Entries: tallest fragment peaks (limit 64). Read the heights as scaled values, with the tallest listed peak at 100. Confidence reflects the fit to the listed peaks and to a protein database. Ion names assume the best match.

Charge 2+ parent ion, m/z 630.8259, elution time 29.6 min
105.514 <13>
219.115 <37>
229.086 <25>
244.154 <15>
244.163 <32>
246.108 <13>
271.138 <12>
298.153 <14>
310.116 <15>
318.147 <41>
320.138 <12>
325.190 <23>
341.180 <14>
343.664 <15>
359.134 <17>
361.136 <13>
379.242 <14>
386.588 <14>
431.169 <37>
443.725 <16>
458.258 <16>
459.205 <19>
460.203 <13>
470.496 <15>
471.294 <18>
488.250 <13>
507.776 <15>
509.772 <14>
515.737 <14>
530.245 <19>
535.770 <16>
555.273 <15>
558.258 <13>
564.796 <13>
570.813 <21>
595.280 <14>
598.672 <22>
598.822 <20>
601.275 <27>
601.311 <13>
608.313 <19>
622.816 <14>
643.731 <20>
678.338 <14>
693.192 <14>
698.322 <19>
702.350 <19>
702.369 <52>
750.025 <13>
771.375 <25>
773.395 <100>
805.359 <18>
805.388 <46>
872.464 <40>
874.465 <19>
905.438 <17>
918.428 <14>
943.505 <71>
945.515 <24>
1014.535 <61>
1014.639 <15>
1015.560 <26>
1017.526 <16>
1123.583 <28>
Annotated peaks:
219.12 a(2)
244.16 y(2)
318.15 b(3)
431.17 internal AC[Carbamidomethyl]AQ
471.29 y(4)
488.25 b(5)
507.78 y(10)^2
598.82 precursor-CH4SO^2
702.37 y(6)
773.40 y(7)
872.46 y(8)
918.43 b(9)
943.51 y(9)
1014.54 y(10)
Match: M[Oxidation]VAAVAC[Carbamidomethyl]AQVPK (confidence 0.99)
Error: +0.5 ppm
Intensity explained: 39%
Backbone bonds with an ion: 8 of 11
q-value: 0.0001
Protein match: Methylcrotonoyl-CoA carboxylase beta chain, mitochondrial (MCCC2, Q9HCC0)
Measured neutral mass: 1259.637 Da
Order not fixed by the main ion series: M1-V2, C7-A8, P11-K12

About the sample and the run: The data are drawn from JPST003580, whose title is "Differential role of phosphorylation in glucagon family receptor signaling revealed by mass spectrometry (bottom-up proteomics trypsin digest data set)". Taxon: Homo sapiens. The sample: strain: FreeStyle 293-F; material: cells; treatment: GIP (1-42); dose: 1 µM; time: 10 min. Digestion enzyme: trypsin.